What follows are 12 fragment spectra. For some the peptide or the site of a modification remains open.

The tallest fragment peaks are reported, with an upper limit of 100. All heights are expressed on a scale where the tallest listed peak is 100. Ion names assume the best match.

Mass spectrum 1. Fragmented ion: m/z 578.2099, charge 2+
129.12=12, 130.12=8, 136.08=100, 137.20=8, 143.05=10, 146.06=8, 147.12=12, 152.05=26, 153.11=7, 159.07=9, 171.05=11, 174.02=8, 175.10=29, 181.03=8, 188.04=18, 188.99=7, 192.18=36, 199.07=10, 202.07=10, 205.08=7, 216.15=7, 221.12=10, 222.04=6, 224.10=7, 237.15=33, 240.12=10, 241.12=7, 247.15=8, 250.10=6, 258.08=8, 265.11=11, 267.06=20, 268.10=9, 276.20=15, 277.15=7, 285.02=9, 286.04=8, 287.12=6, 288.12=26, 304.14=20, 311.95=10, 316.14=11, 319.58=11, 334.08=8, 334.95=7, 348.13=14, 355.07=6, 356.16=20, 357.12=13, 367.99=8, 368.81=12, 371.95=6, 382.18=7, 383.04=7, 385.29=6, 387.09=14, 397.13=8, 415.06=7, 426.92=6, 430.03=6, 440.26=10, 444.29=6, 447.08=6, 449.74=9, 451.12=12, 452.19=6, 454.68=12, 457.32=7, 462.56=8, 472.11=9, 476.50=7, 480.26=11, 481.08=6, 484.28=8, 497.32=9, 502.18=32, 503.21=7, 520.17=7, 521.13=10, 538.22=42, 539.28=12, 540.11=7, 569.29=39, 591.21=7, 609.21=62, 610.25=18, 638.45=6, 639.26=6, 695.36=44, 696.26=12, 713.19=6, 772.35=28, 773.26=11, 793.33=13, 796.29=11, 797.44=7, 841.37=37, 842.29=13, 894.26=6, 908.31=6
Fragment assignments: 175.10 -> y1 +R; 288.12 -> y2 +L; 265.11 -> b2 +YT; 793.33 -> y7-H3PO4; 894.26 -> y8-H3PO4; 247.15 -> b2-H2O; 304.14 -> b3-H2O; 237.15 -> a2
Candidate sequences:
- YTGS[Phospho]PDS[Phospho]LR, probability 98%

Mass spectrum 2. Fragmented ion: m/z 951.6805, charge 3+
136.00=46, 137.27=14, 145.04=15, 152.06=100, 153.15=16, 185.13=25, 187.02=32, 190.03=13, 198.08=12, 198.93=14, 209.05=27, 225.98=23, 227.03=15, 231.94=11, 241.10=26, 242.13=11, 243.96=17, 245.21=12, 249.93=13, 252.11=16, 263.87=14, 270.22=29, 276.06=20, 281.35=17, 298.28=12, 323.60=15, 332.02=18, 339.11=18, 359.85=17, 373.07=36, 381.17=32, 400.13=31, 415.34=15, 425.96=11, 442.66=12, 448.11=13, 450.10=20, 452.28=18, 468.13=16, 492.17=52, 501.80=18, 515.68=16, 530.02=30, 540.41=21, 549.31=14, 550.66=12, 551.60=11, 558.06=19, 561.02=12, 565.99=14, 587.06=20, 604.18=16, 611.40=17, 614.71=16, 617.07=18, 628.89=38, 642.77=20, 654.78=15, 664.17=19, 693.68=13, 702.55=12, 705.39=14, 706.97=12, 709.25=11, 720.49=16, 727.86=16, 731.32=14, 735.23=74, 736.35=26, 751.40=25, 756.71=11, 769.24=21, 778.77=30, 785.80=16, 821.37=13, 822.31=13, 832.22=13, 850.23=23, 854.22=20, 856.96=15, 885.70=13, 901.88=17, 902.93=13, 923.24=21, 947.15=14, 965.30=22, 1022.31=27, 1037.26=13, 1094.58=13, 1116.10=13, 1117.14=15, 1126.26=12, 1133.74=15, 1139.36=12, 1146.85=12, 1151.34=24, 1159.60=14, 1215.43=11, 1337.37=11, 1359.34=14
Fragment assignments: -
Candidate sequences: no confident match

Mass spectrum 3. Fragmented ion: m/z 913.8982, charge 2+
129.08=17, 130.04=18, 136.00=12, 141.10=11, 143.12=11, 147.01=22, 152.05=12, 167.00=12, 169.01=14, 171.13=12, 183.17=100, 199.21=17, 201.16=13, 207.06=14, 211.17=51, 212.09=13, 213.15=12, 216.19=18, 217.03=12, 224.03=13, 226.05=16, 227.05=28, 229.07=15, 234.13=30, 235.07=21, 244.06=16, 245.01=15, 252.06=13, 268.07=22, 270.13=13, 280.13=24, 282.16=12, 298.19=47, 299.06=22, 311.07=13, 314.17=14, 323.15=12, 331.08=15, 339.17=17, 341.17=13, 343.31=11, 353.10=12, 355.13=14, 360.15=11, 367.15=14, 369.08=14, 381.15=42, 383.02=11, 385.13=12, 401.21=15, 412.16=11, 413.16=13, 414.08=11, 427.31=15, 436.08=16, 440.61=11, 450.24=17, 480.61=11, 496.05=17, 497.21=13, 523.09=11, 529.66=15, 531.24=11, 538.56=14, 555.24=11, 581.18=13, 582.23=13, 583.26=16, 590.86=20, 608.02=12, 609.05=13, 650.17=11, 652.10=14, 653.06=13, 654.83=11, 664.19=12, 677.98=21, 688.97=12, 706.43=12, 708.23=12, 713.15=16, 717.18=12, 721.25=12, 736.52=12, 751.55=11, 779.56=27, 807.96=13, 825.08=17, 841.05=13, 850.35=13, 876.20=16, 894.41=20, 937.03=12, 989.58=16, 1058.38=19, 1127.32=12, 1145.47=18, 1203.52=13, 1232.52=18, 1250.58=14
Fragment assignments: -
Candidate sequences: unknown

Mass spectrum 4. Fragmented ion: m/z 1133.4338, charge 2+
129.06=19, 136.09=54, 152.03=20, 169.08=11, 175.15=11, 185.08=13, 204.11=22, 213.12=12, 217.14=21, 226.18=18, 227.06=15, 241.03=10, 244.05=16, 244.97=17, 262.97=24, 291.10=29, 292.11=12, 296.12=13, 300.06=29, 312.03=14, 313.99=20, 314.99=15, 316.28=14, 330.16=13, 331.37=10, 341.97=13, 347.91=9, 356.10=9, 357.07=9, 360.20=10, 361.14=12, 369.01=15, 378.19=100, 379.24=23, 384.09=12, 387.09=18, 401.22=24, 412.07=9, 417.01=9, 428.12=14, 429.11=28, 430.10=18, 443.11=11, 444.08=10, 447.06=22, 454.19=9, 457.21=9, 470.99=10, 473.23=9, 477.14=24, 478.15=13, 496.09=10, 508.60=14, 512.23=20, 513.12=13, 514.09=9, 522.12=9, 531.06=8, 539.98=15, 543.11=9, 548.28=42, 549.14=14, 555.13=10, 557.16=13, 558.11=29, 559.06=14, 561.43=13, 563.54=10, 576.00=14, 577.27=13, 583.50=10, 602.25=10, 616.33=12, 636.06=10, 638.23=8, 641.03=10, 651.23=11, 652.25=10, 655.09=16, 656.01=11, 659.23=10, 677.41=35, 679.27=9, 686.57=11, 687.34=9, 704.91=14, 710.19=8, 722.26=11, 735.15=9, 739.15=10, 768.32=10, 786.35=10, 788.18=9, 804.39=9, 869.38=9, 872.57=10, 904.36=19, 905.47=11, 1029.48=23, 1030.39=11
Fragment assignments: 204.11 -> y2 +GK; 291.10 -> y3 +S; 378.19 -> y4 +S; 548.28 -> y6 +AV; 677.41 -> y7 +E; 904.36 -> y9 +NL; 430.10 -> b3 +FDS[Phospho]; 129.06 -> y1-H2O; 360.20 -> y4-H2O; 361.14 -> y4-NH3; 244.97 -> b2-H2O; 412.07 -> b3-H2O; 447.06 -> b4-H3PO4; 379.24 -> y4 13C; 549.14 -> y6 13C; 905.47 -> y9 13C
Candidate sequences:
- FDS[Phospho]DEEDEDAENLEAVSSGK, probability 99%

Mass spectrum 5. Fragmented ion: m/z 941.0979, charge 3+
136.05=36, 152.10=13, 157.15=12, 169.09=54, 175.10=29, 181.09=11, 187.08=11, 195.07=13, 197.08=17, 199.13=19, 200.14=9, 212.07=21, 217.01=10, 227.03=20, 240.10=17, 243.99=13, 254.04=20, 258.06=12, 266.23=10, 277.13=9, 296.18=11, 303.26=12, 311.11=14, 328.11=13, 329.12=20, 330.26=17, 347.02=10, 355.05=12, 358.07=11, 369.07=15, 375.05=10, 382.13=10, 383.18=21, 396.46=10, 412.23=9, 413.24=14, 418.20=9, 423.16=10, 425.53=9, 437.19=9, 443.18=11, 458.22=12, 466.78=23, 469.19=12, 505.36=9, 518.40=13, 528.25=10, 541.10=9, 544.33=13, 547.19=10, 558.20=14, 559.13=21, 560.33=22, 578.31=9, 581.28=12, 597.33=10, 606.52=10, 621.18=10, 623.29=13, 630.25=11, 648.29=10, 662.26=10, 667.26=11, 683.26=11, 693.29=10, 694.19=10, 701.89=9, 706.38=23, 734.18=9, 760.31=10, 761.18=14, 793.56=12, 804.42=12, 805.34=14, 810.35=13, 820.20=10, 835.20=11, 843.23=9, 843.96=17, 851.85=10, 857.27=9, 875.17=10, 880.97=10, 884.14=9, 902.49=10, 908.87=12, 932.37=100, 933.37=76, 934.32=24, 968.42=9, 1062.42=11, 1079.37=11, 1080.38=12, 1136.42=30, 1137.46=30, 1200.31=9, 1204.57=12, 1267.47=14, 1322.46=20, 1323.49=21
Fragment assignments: 175.10 -> y1 +R; 375.05 -> y3 +AE; 303.26 -> y5 2+ +TE; 706.38 -> y6 +T; 932.37 -> y8 +PE; 1079.37 -> y9 +F; 1136.42 -> y10 +G; 1322.46 -> y12 +GE; 329.12 -> b4; 528.25 -> b6 +AQ; 1323.49 -> b27 2+; 358.07 -> y3-NH3; 212.07 -> b3-H2O; 311.11 -> b4-H2O; 382.13 -> b5-H2O; 1204.57 -> b14-H3PO4; 667.26 -> a7; 1062.42 -> b12-H3PO4 or y9-NH3; 933.37 -> y8 13C
Candidate sequences:
- ASAVAQS[Phospho]PEPAAAAPVGEGFPETTEAER as its M+1 isotope, probability 99%

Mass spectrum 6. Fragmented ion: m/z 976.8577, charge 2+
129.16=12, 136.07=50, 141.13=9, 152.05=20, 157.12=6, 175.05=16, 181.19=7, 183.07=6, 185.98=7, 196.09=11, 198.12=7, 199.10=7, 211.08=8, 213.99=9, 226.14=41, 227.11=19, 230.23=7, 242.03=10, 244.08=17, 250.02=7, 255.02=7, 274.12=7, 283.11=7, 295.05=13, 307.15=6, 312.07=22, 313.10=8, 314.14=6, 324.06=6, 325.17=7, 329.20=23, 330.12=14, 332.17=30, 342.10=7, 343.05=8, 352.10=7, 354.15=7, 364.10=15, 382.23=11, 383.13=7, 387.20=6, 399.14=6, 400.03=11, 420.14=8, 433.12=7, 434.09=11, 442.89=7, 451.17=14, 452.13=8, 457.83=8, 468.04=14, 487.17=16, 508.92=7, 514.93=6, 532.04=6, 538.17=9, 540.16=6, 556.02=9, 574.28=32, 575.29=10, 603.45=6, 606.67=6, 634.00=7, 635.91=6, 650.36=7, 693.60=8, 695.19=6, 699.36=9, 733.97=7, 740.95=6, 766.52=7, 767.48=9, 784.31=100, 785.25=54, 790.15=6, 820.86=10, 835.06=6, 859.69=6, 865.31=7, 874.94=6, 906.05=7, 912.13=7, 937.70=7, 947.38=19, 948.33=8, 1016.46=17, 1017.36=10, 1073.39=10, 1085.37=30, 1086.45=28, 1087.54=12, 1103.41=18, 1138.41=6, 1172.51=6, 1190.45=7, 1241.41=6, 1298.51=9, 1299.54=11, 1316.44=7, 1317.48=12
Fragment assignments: 175.05 -> y1 +R; 329.20 -> y3 +GP; 487.17 -> y5 +SA; 574.28 -> y6 +S; 784.31 -> y8 +PI; 947.38 -> y9 +Y; 255.02 -> b2 +SS[Phospho]; 342.10 -> b3 +S; 312.07 -> y3-NH3; 382.23 -> y4-H2O; 1016.46 -> y10-H3PO4; 1103.41 -> y11-H3PO4; 1190.45 -> y12-H3PO4; 244.08 -> b3-H3PO4; 324.06 -> b3-H2O; 343.05 -> b4-H3PO4; 400.03 -> b5-H3PO4 or y4; 136.07 -> imm(Y); 575.29 -> y6 13C; 785.25 -> y8 13C; 948.33 -> y9 13C; 1017.36 -> y10-H3PO4 13C
Candidate sequences:
- SS[Phospho]SVGS[Phospho]SSS[Phospho]YPISSAGPR, probability 15%
- S[Phospho]SSVGS[Phospho]SSS[Phospho]YPISSAGPR, probability 10%
- SS[Phospho]SVGSS[Phospho]SS[Phospho]YPISSAGPR, probability 10%
- S[Phospho]SSVGSS[Phospho]SS[Phospho]YPISSAGPR, probability 10%
- none of these, probability 55%

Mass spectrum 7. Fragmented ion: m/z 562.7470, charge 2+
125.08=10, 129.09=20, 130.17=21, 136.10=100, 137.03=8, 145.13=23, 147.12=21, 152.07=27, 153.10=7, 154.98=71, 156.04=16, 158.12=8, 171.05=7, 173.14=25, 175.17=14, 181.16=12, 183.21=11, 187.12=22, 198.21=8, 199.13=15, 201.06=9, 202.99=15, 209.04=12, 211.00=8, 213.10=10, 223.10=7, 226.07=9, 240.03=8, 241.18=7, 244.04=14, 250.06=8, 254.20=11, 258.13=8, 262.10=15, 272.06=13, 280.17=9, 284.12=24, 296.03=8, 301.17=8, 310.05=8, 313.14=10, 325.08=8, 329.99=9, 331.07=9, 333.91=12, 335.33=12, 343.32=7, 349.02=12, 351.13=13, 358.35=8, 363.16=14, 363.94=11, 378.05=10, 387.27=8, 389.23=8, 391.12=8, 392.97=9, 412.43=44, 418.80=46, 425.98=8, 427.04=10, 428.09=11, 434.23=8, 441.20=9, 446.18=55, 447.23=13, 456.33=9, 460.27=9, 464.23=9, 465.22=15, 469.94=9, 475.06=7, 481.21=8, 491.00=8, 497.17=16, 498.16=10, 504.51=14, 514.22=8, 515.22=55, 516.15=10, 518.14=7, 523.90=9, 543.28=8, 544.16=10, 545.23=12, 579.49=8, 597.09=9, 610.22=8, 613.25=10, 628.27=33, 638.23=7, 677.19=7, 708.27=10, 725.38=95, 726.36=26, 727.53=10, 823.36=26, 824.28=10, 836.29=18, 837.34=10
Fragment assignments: 147.12 -> y1 +K; 262.10 -> y2 +D; 446.18 -> y4 +PS; 613.25 -> y5 +S[Phospho]; 823.36 -> y7 +PL; 412.43 -> y7 2+; 173.14 -> b2 +AT; 129.09 -> y1-H2O; 515.22 -> y5-H3PO4; 258.13 -> y5-H3PO4 2+; 628.27 -> y6-H3PO4; 708.27 -> y6-H2O; 725.38 -> y7-H3PO4; 284.12 -> b3-H2O; 145.13 -> a2; 447.23 -> y4 13C; 516.15 -> y5-H3PO4 13C; 824.28 -> y7 13C
Candidate sequences:
- ATEPLS[Phospho]PSDK, probability 98%

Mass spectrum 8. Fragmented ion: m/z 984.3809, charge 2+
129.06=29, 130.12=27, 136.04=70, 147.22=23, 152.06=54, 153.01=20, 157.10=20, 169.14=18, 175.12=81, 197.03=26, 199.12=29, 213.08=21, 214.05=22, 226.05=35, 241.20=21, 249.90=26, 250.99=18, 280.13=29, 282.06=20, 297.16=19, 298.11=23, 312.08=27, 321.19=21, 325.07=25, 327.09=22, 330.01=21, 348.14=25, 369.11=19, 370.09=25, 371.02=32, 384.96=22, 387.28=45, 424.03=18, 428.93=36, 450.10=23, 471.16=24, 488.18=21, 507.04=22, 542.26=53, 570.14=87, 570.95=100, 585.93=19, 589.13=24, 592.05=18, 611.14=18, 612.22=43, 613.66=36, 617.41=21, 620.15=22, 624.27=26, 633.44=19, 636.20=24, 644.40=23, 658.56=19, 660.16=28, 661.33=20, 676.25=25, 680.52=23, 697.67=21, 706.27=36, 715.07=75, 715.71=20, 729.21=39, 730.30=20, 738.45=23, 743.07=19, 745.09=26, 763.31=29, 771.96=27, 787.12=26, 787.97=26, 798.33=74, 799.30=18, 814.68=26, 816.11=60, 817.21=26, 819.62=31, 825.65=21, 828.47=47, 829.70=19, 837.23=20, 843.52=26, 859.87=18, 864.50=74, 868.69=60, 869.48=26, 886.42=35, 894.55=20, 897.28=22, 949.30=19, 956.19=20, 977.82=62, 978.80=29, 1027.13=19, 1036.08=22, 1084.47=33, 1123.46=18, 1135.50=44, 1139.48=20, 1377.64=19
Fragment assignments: 175.12 -> y1 +R; 387.28 -> y3 +PD; 488.18 -> y4 +T; 589.13 -> y5 +T; 660.16 -> y6 +A; 199.12 -> b2 +TP; 298.11 -> b3 +V; 157.10 -> y1-H2O; 370.09 -> y3-NH3; 729.21 -> y7-H3PO4; 280.13 -> b3-H2O; 676.25 -> b7-H3PO4; 1123.46 -> b10-H2O; 369.11 -> b4 or y3-H2O; 471.16 -> y4-NH3 or b8 2+; 730.30 -> y7-H3PO4 13C
Candidate sequences:
- TPVAS[Phospho]THS[Phospho]ISS[Phospho]ATTPDR, probability 20%
- TPVASTHS[Phospho]IS[Phospho]S[Phospho]ATTPDR, probability 15%
- TPVAST[Phospho]HS[Phospho]ISS[Phospho]ATTPDR, probability 15%
- TPVAS[Phospho]THS[Phospho]IS[Phospho]SATTPDR, probability 10%
- none of these, probability 40%

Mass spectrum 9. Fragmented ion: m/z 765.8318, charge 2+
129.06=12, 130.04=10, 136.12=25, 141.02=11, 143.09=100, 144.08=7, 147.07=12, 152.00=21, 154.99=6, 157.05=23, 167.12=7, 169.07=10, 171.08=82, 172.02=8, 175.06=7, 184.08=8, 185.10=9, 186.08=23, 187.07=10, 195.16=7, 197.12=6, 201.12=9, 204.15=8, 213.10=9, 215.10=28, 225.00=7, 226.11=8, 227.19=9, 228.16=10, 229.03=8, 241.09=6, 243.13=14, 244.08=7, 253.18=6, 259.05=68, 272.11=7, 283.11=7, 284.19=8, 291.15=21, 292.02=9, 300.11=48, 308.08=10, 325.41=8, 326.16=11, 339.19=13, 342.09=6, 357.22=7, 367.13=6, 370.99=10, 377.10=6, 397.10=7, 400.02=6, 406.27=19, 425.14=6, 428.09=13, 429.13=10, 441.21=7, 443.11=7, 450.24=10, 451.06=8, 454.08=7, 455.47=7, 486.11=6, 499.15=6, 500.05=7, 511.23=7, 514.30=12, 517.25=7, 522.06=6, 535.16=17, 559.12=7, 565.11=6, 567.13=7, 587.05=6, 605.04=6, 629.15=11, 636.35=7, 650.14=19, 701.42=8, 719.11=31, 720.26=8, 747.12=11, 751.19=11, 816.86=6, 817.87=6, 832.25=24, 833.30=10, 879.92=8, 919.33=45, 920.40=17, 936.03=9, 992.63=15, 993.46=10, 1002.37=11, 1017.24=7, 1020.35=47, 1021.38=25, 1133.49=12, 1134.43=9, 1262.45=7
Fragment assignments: 147.07 -> y1 +K; 204.15 -> y2 +G; 291.15 -> y3 +S; 406.27 -> y4 +D; 535.16 -> y5 +E; 650.14 -> y6 +D; 1017.24 -> y9 +SLS[Phospho]; 171.08 -> b2 +AV; 300.11 -> b3 +E; 514.30 -> b5 +LT; 129.06 -> y1-H2O; 186.08 -> y2-H2O; 517.25 -> y5-H2O; 719.11 -> y7-H3PO4; 832.25 -> y8-H3PO4; 919.33 -> y9-H3PO4; 1020.35 -> y10-H3PO4; 1133.49 -> y11-H3PO4; 1262.45 -> y12-H3PO4; 283.11 -> b3-NH3; 143.09 -> a2; 272.11 -> a3; 720.26 -> y7-H3PO4 13C; 833.30 -> y8-H3PO4 13C; 920.40 -> y9-H3PO4 13C; 1021.38 -> y10-H3PO4 13C; 1134.43 -> y11-H3PO4 13C
Candidate sequences:
- AVELTSLS[Phospho]DEDSGK, probability 70%
- AVELTS[Phospho]LSDEDSGK, probability 25%

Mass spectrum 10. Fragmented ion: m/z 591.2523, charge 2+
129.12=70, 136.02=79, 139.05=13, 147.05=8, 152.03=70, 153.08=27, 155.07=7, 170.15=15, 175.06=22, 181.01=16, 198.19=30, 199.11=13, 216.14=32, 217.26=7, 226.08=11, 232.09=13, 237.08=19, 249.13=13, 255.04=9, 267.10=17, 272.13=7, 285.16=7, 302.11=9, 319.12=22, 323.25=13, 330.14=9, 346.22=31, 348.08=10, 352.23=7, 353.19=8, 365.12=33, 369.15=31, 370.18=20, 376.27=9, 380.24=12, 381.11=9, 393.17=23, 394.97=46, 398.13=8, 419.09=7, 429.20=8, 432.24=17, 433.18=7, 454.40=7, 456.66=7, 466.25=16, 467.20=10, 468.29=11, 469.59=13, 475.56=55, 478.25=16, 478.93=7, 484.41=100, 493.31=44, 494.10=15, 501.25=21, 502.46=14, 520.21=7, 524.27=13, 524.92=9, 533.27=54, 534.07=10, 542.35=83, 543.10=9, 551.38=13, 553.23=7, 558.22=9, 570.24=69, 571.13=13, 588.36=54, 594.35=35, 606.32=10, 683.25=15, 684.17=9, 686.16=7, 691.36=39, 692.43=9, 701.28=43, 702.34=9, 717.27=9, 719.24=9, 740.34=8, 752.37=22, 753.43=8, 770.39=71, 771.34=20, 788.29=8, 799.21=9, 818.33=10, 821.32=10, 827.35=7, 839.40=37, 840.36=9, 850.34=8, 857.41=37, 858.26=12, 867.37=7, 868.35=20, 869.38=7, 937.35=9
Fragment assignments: 175.06 -> y1 +R; 232.09 -> y2 +G; 319.12 -> y3 +S; 432.24 -> y4 +I; 686.16 -> y6 +SS[Phospho]; 799.21 -> y7 +I; 216.14 -> b2 +KS; 302.11 -> y3-NH3; 501.25 -> y5-H3PO4; 588.36 -> y6-H3PO4; 701.28 -> y7-H3PO4; 868.35 -> y8-H3PO4; 198.19 -> b2-H2O; 285.16 -> b3-H3PO4; 365.12 -> b3-H2O; 398.13 -> b4-H3PO4; 478.25 -> b4-H2O; 468.29 -> a4; 542.35 -> p-H3PO4 2+; 702.34 -> y7-H3PO4 13C; 869.38 -> y8-H3PO4 13C
Candidate sequences:
- KSS[Phospho]ISS[Phospho]ISGR, probability 70%
- KSS[Phospho]IS[Phospho]SISGR, probability 30%

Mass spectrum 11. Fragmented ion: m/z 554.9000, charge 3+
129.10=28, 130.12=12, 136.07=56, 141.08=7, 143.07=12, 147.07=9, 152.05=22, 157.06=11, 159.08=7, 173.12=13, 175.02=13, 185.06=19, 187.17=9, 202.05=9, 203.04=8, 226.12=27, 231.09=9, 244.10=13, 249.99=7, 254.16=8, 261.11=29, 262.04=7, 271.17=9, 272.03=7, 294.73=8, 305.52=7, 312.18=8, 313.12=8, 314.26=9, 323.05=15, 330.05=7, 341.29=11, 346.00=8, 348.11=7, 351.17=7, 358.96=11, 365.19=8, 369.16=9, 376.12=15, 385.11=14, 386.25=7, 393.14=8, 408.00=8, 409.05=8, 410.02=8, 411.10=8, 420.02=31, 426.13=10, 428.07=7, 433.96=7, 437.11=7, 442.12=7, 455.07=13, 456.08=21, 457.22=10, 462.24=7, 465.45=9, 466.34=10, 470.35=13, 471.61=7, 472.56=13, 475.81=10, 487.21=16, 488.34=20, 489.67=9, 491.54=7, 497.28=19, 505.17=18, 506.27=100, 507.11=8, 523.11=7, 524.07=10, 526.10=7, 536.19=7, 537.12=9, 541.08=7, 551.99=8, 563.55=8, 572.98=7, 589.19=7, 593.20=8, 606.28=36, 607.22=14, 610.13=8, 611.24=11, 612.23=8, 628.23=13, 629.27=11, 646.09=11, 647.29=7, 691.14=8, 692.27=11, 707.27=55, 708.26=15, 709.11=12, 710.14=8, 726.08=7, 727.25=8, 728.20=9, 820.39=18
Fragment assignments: 147.07 -> y1 +K; 261.11 -> y2 +N; 376.12 -> y3 +D; 505.17 -> y4 +E; 606.28 -> y5 +T; 707.27 -> y6 +T; 820.39 -> y7 +I; 202.05 -> b2 +SN; 129.10 -> y1-H2O; 244.10 -> y2-NH3; 487.21 -> y4-H2O; 589.19 -> y5-NH3; 185.06 -> b2-NH3; 385.11 -> b4-H2O; 607.22 -> y5 13C; 708.26 -> y6 13C
Candidate sequences:
- SNSNS[Phospho]SSVITTEDNK, probability 30%
- SNSNSS[Phospho]SVITTEDNK, probability 30%
- SNSNSSS[Phospho]VITTEDNK, probability 20%
- SNS[Phospho]NSSSVITTEDNK, probability 10%

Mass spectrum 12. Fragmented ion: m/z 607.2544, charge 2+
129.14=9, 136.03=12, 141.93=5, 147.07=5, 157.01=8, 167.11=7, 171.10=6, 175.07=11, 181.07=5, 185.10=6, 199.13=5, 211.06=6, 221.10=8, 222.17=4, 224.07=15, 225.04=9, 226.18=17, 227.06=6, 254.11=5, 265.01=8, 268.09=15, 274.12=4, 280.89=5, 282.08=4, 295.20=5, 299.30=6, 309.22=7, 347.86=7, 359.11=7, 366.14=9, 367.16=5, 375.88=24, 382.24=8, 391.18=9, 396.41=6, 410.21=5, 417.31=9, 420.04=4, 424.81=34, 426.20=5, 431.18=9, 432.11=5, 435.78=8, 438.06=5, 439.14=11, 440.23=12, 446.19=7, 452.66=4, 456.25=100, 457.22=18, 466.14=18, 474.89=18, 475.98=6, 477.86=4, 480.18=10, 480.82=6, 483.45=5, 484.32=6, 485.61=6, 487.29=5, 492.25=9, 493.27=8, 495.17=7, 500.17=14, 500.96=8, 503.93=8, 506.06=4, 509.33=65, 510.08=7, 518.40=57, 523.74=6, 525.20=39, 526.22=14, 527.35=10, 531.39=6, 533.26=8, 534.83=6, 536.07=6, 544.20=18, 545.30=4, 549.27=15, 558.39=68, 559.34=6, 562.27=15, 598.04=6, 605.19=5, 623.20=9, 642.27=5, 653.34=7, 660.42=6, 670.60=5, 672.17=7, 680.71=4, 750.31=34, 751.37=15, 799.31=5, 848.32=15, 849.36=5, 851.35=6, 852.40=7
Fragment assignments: 175.07 -> y1 +R; 359.11 -> y3 +PS; 456.25 -> y4 +P; 623.20 -> y5 +S[Phospho]; 848.32 -> y7 +PK; 424.81 -> y7 2+; 265.01 -> b2 +S[Phospho]P; 366.14 -> b3 +T; 439.14 -> y4-NH3; 525.20 -> y5-H3PO4; 605.19 -> y5-H2O; 653.34 -> y6-H3PO4; 750.31 -> y7-H3PO4; 851.35 -> y8-H3PO4; 167.11 -> b2-H3PO4; 268.09 -> b3-H3PO4; 558.39 -> p-H3PO4 2+; 457.22 -> y4 13C; 526.22 -> y5-H3PO4 13C; 849.36 -> y7 13C
Candidate sequences:
- S[Phospho]PTPKS[Phospho]PPSR, probability 90%
- SPT[Phospho]PKS[Phospho]PPSR, probability 10%

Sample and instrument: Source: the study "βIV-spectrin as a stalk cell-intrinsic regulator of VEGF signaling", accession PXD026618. The biological material was derived from Mus musculus. Cell lysates in-gel digested with trypsin or in-solution digested with sequential TiO2/Fe-NTA phosphopeptide enrichment (n=3 per group); nanoLC-ESI-MS/MS positive mode on Orbitrap Fusion Lumos; Mascot/Scaffold search, Progenesis label-free quantification. Data acquired on Orbitrap Fusion Lumos. Low-resolution MS/MS; allow 0.5 m/z on fragment masses.